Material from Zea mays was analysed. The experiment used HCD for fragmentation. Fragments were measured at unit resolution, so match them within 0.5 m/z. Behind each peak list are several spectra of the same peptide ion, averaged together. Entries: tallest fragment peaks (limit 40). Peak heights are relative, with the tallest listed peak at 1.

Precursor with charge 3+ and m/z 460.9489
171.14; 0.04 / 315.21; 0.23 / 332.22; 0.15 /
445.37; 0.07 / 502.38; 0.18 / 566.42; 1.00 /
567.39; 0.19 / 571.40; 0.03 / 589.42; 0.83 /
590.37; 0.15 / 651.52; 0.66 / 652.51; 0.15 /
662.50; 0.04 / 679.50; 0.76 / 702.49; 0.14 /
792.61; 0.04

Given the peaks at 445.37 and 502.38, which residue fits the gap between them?
A gap of 57.01 fits glycine (G), residue mass 57.02.

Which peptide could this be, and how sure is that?
VRVPNLLSGLQGK
ID confidence: 0.99
Other possibilities: -

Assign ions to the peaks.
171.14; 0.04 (unknown) / 315.21; 0.23 (y3-17) / 332.22; 0.15 (y3) /
445.37; 0.07 (y4) / 502.38; 0.18 (y5) / 566.42; 1.00 (b5) /
567.39; 0.19 (b5 13C) / 571.40; 0.03 (y6-18) / 589.42; 0.83 (y6 or b11^2) /
590.37; 0.15 (unknown) / 651.52; 0.66 (unknown) / 652.51; 0.15 (unknown) /
662.50; 0.04 (b6-17) / 679.50; 0.76 (b6) / 702.49; 0.14 (y7) /
792.61; 0.04 (b7)